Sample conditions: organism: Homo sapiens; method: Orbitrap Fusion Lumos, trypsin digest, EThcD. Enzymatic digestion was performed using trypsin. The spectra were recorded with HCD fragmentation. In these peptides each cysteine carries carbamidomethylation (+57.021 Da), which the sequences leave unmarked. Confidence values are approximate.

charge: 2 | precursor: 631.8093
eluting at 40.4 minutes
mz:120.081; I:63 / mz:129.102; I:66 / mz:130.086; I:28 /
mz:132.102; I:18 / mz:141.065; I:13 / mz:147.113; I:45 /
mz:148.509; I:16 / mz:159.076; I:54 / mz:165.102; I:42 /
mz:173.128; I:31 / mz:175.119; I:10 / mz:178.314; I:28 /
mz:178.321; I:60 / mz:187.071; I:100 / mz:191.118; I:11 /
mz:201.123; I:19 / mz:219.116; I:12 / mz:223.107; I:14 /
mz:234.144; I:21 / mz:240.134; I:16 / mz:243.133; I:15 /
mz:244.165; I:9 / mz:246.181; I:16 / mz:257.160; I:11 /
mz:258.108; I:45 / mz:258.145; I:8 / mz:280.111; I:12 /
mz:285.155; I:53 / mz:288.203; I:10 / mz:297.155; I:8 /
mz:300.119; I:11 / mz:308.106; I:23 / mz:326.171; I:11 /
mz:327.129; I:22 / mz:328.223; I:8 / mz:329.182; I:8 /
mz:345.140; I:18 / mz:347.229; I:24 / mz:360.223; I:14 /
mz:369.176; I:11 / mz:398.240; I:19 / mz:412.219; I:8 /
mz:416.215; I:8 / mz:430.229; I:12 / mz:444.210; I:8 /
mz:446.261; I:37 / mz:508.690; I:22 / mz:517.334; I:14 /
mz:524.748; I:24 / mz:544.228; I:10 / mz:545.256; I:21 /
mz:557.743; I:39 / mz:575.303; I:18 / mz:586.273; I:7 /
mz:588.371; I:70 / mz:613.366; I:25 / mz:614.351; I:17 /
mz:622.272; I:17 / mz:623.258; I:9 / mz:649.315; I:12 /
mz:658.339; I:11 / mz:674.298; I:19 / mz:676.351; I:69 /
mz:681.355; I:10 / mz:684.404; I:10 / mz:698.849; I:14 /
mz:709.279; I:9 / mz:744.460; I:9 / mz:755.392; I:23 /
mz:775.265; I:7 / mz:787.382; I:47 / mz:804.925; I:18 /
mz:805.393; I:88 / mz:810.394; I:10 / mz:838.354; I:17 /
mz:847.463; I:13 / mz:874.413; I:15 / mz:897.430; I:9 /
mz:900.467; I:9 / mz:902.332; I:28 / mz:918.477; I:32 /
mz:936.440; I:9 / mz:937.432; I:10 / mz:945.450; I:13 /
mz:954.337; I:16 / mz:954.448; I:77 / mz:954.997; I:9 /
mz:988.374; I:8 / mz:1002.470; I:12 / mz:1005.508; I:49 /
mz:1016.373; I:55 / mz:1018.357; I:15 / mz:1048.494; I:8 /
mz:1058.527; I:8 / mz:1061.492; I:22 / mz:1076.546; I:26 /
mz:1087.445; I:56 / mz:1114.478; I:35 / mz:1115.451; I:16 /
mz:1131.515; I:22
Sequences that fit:
  GEASLETEKGEL, probability 0.99
Modified residues: none
Formula: C52H87N13O23
Calculated monoisotopic mass: 1261.6038 Da
Precursor error: +0.2 ppm
Explained intensity: 34%
Bond coverage: 10 of 11
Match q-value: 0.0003
Fragment assignments:
ion	m/z
b2	187.071
y7	805.393
y6	676.351
a2	159.076
y9	1005.508
y7-H2O	787.382
b3	258.108
b11-NH3(2+)	557.743
y4	446.261
b11-NH3	1114.478
y8	918.477
y10	1076.546
b4-H2O	327.129
b11	1131.515
y5	575.303
y1	132.102
b4	345.140
y2-H2O	243.133
b9	945.450
b10	1002.470
y6-H2O	658.339
y8-H2O	900.467
internal-EKGE	444.210
internal-TEKG	416.215
y10-H2O	1058.527